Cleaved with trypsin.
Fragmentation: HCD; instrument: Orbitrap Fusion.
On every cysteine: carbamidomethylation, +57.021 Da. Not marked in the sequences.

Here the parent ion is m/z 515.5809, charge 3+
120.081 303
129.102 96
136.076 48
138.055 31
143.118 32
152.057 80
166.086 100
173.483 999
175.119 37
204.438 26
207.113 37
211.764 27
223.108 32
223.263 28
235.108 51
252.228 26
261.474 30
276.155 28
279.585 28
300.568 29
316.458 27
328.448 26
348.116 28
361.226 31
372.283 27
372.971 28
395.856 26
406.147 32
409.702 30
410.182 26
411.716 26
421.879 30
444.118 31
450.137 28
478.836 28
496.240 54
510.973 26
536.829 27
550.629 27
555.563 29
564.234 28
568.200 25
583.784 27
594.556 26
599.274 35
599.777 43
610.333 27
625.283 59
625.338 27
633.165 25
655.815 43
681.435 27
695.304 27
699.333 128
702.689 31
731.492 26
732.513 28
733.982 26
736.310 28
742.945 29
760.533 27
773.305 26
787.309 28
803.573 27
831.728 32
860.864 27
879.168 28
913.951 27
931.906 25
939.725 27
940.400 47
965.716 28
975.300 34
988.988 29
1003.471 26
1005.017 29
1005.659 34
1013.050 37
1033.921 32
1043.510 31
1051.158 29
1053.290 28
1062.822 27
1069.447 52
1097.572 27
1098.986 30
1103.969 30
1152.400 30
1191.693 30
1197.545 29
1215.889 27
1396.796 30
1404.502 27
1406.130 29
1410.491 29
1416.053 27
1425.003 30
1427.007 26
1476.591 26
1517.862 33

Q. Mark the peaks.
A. {"120.08": "immonium F", "129.10": "y1-H2O", "136.08": "immonium Y", "207.11": "a2", "235.11": "b2", "276.16": "y2", "496.24": "y4", "599.27": "y9++", "599.78": "y9++ iso1", "625.28": "y5", "655.82": "y10++", "699.33": "y11++", "736.31": "y6-H2O", "940.40": "y7", "1069.45": "y8", "1197.55": "y9"}

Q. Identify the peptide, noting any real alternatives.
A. FSLKEWEEGYEK (prob. 99%)

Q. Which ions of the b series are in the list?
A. b2.